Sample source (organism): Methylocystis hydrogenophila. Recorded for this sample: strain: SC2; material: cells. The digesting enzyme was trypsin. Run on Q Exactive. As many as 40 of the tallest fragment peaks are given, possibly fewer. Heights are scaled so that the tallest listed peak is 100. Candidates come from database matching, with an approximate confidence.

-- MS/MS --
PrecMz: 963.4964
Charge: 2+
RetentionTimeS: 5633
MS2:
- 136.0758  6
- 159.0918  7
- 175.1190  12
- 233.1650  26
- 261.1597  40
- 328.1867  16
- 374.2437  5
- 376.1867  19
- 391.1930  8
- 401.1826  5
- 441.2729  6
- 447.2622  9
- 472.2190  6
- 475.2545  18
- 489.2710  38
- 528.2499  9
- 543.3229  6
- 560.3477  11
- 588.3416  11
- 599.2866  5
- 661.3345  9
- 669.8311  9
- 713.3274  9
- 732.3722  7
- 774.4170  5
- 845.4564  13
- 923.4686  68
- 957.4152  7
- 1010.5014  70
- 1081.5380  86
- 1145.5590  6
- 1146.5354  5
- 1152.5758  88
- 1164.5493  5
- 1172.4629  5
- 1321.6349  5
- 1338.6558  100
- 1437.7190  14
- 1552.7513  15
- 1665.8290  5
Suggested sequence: LFLDVWAASPINAHTDR, 99%
Chemical formula: C88H132N24O25 | Calculated monoisotopic mass: 1924.9795 Da | Precursor mass error: -0.7 ppm | Neutral mass: 1924.978 Da | Order not fixed by the main ion series: L1-F2, P10-I11, T15-D16
Interpreted peaks: 159.0918 is immonium W, 175.1190 is y1, 233.1650 is a2, 261.1597 is b2, 328.1867 is internal LDV, 374.2437 is b3, 376.1867 is internal FLD, 391.1930 is y3, 401.1826 is internal DVW, 472.2190 is internal DVWA, 475.2545 is internal FLDV, 489.2710 is b4, 528.2499 is y4, 560.3477 is a5, 588.3416 is b5, 599.2866 is y5, 669.8311 is y12²⁺, 713.3274 is y6, 774.4170 is b6, 845.4564 is b7, 923.4686 is y8, 1010.5014 is y9, 1081.5380 is y10, 1152.5758 is y11, 1321.6349 is y12-NH3, 1338.6558 is y12, 1437.7190 is y13, 1552.7513 is y14, 1665.8290 is y15